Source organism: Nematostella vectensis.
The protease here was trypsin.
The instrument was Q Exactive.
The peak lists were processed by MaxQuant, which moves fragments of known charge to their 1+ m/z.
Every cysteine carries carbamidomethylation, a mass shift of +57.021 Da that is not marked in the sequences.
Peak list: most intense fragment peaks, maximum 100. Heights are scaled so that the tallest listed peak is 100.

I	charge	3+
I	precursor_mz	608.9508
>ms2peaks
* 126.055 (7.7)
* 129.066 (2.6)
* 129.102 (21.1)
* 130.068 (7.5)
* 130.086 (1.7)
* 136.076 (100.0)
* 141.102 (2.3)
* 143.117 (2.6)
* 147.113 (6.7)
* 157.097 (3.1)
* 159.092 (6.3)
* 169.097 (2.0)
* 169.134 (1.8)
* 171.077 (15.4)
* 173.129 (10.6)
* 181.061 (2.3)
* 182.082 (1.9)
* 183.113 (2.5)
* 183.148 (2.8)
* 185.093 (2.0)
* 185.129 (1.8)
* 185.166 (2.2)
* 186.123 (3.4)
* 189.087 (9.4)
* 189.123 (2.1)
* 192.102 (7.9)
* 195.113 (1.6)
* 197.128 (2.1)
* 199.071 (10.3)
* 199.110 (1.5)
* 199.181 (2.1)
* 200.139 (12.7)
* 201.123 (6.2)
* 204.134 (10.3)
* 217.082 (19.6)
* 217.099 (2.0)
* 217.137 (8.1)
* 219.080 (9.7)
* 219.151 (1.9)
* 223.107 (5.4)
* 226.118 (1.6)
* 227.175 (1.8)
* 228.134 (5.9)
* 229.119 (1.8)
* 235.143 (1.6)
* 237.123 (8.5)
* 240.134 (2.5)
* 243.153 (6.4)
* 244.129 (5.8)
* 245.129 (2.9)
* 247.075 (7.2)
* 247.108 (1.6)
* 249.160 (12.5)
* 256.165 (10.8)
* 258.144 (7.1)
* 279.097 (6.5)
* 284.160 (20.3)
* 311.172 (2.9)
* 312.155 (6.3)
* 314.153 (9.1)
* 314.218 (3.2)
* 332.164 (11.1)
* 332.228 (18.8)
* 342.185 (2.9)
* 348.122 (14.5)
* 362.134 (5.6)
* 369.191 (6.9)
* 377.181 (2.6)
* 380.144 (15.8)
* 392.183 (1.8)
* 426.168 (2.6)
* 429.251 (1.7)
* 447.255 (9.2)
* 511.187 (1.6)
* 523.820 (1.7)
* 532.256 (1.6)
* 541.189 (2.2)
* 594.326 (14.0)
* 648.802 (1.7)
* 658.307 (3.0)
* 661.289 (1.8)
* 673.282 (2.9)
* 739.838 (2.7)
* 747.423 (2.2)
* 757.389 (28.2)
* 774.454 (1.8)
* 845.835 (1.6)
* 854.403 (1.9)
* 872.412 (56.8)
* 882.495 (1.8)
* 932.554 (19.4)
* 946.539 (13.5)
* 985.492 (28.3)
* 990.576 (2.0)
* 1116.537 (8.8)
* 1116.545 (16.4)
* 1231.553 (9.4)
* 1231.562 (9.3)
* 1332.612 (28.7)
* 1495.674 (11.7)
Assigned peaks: 147.113 y1 +K; 204.134 y2 +G; 332.228 y3 +K; 447.255 y4 +D; 594.326 y5 +F; 757.389 y6 +Y; 872.412 y7 +D; 985.492 y8 +I; 1116.537 y9 +M; 1231.562 y10 +D; 1332.612 y11 +T; 1495.674 y12 +Y; 217.082 b2 +ES; 129.102 y1-H2O; 130.086 y1-NH3; 186.123 y2-H2O; 314.218 y3-H2O; 854.403 y7-H2O; 199.071 b2-H2O; 312.155 b3-H2O; 189.087 a2; 173.129 SL-CO internal; 183.113 SL-H2O internal; 201.123 SL internal; 217.137 MI-CO internal; 219.080 DM-CO internal; 229.119 ID internal; 244.129 DK internal; 245.129 MI internal; 247.075 DM internal; 279.097 DY internal; 348.122 TDM internal; 362.134 YTD-H2O internal; 380.144 YTD internal; 392.183 IDY internal; 426.168 DYF internal; 511.187 YTDM internal; 541.189 DYFD internal; 136.076 Y immonium
Putative peptide: ESLYTDMIDYFDKGK (prob. 99%)
Mods: none; Elemental formula: C82H121N17O28S; Monoisotopic mass: 1823.8288 Da; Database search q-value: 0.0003; Protein match: Dedicator of cytokinesis 1 (NEMVEDRAFT_v1g159083, A7RIE1); Position in protein: 1268-1282; Protein's organism: Nematostella vectensis; Precursor neutral mass: 1823.831 Da